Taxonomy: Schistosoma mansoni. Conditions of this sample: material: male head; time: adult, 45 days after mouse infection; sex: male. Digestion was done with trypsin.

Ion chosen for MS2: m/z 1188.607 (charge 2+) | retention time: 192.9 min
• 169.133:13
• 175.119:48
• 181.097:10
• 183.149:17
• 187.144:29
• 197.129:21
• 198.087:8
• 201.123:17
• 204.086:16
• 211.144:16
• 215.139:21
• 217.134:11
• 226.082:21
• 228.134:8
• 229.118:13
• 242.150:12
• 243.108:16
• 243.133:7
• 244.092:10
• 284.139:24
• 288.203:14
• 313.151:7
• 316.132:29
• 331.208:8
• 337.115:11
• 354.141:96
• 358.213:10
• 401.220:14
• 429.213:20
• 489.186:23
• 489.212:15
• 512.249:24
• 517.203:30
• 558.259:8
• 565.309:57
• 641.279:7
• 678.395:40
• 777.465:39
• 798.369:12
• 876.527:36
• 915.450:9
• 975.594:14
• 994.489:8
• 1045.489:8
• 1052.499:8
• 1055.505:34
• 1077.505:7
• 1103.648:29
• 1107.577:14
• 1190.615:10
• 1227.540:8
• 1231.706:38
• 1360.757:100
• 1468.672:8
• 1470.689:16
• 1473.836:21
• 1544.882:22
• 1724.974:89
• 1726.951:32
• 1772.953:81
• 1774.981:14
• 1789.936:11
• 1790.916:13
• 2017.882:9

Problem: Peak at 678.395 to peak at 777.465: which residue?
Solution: Delta = 99.070; match: valine (V) (residue mass 99.068).

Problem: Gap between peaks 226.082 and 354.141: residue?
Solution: The residue mass of glutamine (Q) is 128.059, which matches the gap of 128.059.

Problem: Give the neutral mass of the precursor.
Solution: First m/z − 1.00728, then × 2: 2375.199 Da.

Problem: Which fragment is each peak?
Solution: 175.119 (y1); 198.087 (a2); 215.139 (internal IE-CO); 226.082 (b2); 228.134 (internal QV); 243.108 (internal NQ); 243.133 (internal IE); 316.132 (internal APM[Oxidation]); 331.208 (y3); 337.115 (b3-NH3); 354.141 (b3); 429.213 (internal PM[Oxidation]AI); 489.212 (a4); 517.203 (b4); 558.259 (internal PM[Oxidation]AIE); 565.309 (y5); 678.395 (y6); 777.465 (y7); 876.527 (y8); 975.594 (y9); 1103.648 (y10); 1231.706 (y11); 1360.757 (y12); 1473.836 (y13); 1544.882 (y14); 1724.974 (y16-CH4SO)

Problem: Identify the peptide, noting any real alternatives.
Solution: [Gln->pyro-Glu]-QNQYAPM[Oxidation]AIEQQVVVIYAGVR, 99%

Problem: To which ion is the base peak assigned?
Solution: It is y12 at m/z 1360.757: the last 12 residues (EQQVVVIYAGVR), charge 1+.

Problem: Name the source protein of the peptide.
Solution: ATP synthase subunit alpha (G4VLJ0), residues 465 to 485.

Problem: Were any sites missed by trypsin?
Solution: No site was missed.